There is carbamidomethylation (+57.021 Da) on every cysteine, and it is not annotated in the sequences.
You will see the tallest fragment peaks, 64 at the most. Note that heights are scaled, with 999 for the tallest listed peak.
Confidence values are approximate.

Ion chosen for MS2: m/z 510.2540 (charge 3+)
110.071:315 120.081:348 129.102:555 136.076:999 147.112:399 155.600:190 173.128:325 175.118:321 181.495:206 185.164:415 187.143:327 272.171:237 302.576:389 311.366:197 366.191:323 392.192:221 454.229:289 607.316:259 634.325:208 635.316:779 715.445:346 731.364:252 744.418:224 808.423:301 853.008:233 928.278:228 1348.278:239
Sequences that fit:
* VRYSEYPEINMK	90%
Modifications: none; Elemental formula: C68H105N17O21S; Calculated mass: 1527.7392 Da; Mass error: +0.7 ppm; Matched intensity: 51%; Backbone bonds with an ion: 5 of 11; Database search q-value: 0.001; Protein: Pyruvate decarboxylase (ASPBRDRAFT_116396, A0A1L9UWP5); Species: Aspergillus brasiliensis; Order not fixed by the main ion series: V1-E5, E8-I9, N10-M11
Explained peaks:
immonium Y 136.08
b5+ 635.32
y1-H2O+ 129.10
y1+ 147.11
b2-NH3++ 120.08
y6++ 366.19
int. PEIN 454.23
a5+ 607.32
y6+ 731.36
y3+ 392.19
y5+ 634.33

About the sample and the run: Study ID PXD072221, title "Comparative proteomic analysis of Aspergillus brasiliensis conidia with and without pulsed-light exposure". Species: Aspergillus brasiliensis CBS 101740. Conditions of this sample: strain: CBS 101740; material: conidia; treatment: pulsed light; dose: 1.24 J/cm2. The proteins were cleaved with trypsin. Data were collected on Q Exactive HF.